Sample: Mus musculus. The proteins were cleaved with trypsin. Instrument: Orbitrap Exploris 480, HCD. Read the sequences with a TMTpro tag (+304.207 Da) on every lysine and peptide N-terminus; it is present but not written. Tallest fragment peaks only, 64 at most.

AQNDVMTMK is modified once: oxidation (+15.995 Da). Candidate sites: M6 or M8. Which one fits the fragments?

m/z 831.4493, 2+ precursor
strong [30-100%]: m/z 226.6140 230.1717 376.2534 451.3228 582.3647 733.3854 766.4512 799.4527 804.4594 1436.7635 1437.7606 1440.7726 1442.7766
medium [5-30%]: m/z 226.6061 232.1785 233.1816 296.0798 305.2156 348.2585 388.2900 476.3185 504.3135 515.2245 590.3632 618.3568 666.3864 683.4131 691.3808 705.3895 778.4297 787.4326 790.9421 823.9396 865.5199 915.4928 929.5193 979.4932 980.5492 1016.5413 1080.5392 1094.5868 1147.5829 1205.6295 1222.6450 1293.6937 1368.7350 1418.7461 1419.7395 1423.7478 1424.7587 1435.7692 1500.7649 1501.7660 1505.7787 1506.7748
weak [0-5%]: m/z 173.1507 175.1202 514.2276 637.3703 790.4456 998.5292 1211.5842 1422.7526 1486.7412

What is seen for y2 at 582.3647, y3 at 683.4131 and b6 at 979.4932 fits M6 and does not fit M8. Position of the modification: M6. Written out: AQNDVM[Oxidation]TMK.

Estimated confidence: near certain
Labelled peaks: intact tag at 305.2156; a1 at 348.2585; b1 at 376.2534; y1 at 451.3228; a2 at 476.3185; b2 at 504.3135; y2 at 582.3647; a3 at 590.3632; b3 at 618.3568; y3-NH3 at 666.3864; y3 at 683.4131; a4 at 705.3895; b4 at 733.3854; y4-CH4SO at 766.4512; p-CH4SO(2+) at 799.4527; y5-CH4SO at 865.5199; b6-CH4SO at 915.4928; y5 at 929.5193; b6 at 979.4932; y6-CH4SO at 980.5492; b7-CH4SO at 1016.5413; b7 at 1080.5392; y7-CH4SO at 1094.5868; b8-CH4SO at 1147.5829; b8 at 1211.5842; y8-CH4SO at 1222.6450